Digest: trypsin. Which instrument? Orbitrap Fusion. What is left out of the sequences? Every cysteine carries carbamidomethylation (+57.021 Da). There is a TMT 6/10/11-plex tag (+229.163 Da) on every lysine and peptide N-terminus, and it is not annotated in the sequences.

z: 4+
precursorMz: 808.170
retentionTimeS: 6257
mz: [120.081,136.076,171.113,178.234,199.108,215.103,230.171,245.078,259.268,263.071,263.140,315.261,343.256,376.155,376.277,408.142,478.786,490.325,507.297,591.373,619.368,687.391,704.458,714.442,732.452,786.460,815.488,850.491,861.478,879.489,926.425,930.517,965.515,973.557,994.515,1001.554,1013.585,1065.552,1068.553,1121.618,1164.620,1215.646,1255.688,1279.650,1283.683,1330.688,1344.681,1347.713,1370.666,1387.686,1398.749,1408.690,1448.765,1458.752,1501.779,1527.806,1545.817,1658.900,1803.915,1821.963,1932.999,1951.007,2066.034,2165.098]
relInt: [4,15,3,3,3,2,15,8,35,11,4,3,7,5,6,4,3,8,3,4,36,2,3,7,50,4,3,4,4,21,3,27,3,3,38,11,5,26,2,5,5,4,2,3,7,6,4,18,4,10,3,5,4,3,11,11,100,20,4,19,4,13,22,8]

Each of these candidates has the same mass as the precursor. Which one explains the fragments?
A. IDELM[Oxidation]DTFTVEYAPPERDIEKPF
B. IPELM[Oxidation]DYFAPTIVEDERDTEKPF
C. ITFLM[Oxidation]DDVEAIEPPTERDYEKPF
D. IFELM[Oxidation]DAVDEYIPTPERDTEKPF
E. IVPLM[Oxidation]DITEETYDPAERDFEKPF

Option D. b and y ions matched in the spectrum: 3 for A, 5 for B, 4 for C, 23 for D and 2 for E.

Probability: 0.99
Annotated peaks: 1545.817 (y11) | 732.452 (b4) | 994.515 (b6) | 619.368 (b3) | 930.517 (b6-64) | 1065.552 (b7) | 2066.034 (y15) | 879.489 (b5) | 1658.900 (y12) | 1821.963 (y13) | 1347.713 (y9) | 230.171 (tag ion) | 136.076 (imm. Y) | 1951.007 (y14) | 1527.806 (y11-18) | 1001.554 (b7-64) | 263.071 (M[Oxidation]D internal) | 2165.098 (y16) | 245.078 (DE internal) | 490.325 (b2) | 343.256 (b1) | 714.442 (b4-18) | 1330.688 (y9-17) | 376.155 (LM[Oxidation]D internal) | 1164.620 (b8) | 1408.690 (b10) | 1121.618 (y7) | 1215.646 (b9-64) | 1448.765 (y10) | 861.478 (b5-18) | 850.491 (y5) | 263.140 (y2) | 120.081 (imm. F) | 1370.666 (y21^2) | 1932.999 (y14-18) | 591.373 (a3) | 408.142 (DEY internal) | 965.515 (y6) | 704.458 (a4) | 315.261 (a1) | 171.113 (AV internal) | 815.488 (b5-64) | 1279.650 (b9) | 199.108 (PT internal) | 215.103 (VD internal)